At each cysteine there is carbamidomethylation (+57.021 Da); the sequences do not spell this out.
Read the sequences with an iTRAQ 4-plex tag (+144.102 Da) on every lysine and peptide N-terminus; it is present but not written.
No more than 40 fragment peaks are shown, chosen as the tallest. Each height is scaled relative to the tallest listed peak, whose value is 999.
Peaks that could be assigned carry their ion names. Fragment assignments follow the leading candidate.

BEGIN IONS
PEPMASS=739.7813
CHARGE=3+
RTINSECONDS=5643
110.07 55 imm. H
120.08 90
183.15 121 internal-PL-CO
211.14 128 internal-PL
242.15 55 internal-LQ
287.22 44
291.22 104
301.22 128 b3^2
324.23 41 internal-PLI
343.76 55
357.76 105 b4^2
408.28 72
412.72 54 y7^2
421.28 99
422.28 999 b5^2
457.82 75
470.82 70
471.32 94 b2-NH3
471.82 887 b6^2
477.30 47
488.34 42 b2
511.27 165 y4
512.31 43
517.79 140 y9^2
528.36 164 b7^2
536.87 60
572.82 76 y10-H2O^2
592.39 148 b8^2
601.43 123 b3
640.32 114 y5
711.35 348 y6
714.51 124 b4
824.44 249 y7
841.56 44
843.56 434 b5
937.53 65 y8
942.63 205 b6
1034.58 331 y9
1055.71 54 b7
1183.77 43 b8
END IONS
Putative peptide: KALIEVLQPLIAEHQAR
Match confidence: near certain
Modifications: only the fixed ones
Mass error: -1.3 ppm
Share of listed intensity explained: 87%
From protein: Tryptophan--tRNA ligase, cytoplasmic (WARS1, P23381)
Residues: 432-448
Organism: Homo sapiens
Measured neutral mass: 2216.322 Da
Order taken from the database: K1-A2, H14-R17

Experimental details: The sample was obtained from Homo sapiens. Proteins were subjected to digestion with trypsin. Instrument = LTQ Orbitrap Velos.